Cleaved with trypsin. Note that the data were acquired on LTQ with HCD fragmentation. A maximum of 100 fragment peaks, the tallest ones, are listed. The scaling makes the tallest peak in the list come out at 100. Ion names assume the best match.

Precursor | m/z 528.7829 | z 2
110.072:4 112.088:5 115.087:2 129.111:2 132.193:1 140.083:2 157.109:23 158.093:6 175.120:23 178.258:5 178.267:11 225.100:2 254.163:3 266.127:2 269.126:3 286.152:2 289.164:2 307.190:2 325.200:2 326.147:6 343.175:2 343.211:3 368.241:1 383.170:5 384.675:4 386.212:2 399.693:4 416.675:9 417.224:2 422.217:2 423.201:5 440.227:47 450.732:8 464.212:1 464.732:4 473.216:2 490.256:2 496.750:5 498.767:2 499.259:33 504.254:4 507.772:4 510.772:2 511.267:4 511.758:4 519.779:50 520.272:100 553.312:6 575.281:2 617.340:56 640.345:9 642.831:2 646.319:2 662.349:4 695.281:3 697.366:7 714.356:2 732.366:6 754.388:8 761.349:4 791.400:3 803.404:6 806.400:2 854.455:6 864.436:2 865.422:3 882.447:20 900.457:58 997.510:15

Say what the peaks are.
112.088 is Imm-R-NH3, 157.109 is y1-H2O, 158.093 is y1-NH3, 175.120 is y1, 254.163 is b2, 286.152 is y2-NH3, 307.190 is b3-H2O, 325.200 is b3, 343.175 is y3-NH3, 417.224 is y4, 422.217 is b4-H2O, 423.201 is b4-NH3, 440.227 is b4, 450.732 is y9++, 504.254 is y5, 519.779 is parent-H2O++, 520.272 is parent-NH3++, 553.312 is b5, 617.340 is y6, 640.345 is b6, 697.366 is b7, 714.356 is y7-H2O, 732.366 is y7, 754.388 is b8, 803.404 is y8, 854.455 is a9, 864.436 is b9-H2O, 865.422 is b9-NH3, 882.447 is b9, 900.457 is y9

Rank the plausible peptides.
RPADLSGGQR, near certain, 99%